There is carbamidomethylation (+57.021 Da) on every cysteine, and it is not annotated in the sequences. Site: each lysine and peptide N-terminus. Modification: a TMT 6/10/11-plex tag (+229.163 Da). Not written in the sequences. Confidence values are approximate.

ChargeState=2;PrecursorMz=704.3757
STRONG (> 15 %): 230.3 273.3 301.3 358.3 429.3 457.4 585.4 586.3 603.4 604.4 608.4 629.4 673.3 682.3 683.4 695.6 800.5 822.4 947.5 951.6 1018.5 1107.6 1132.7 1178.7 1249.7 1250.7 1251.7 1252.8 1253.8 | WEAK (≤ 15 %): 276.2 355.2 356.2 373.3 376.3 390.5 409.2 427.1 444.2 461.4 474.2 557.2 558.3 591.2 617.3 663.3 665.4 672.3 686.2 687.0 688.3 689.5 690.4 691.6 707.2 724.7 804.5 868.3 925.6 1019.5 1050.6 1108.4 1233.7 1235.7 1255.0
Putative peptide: AGVEDVFANTR 0.99
Modifications: only the fixed ones
Elemental formula: C58[13C]4H99N16[15N]O20
Calculated monoisotopic mass: 1406.7357 Da
Mass error: +0.8 ppm
Matched intensity: 59%
Bonds covered: 9 of 10
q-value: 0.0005
Taxon: Paratrimastix pyriformis
Precursor neutral mass: 1406.737 Da
Peptide ends: one end was not made by the enzyme
Stretches of unproven order: D5-V6
Peak identities: y2 276.2, y4 461.4, y5 608.4, y7 822.4, y8 951.6, y9 1050.6, y10 1107.6, b1 301.3, b2 358.3, b3 457.4, b4 586.3, b6 800.5, b7 947.5, b8 1018.5, b9 1132.7, b10 1233.7, y3-NH3 373.3, y4-NH3 444.2, y6-NH3 690.4, y7-H2O 804.5, a1 273.3, a3 429.3, a4 558.3, parent-H2O²⁺ 695.6, y6-NH3 isotope 691.6, b8 isotope 1019.5, y10 isotope 1108.4

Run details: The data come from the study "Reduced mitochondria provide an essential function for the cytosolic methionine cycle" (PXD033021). Species of origin: Paratrimastix pyriformis. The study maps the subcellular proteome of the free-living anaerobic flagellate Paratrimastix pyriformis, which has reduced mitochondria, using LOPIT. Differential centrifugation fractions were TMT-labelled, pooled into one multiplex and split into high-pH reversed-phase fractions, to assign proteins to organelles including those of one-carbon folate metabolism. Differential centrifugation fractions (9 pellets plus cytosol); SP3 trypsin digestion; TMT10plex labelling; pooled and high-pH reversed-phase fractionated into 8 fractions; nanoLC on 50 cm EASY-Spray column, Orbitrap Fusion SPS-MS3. Recorded for this sample: material: cells; tmt channels: differential centrifugation subcellular fractions (LOPIT). The proteins had been digested by trypsin. Fragment spectra were generated by CID and measured on Orbitrap Fusion. Low-resolution MS/MS; allow 0.5 m/z on fragment masses.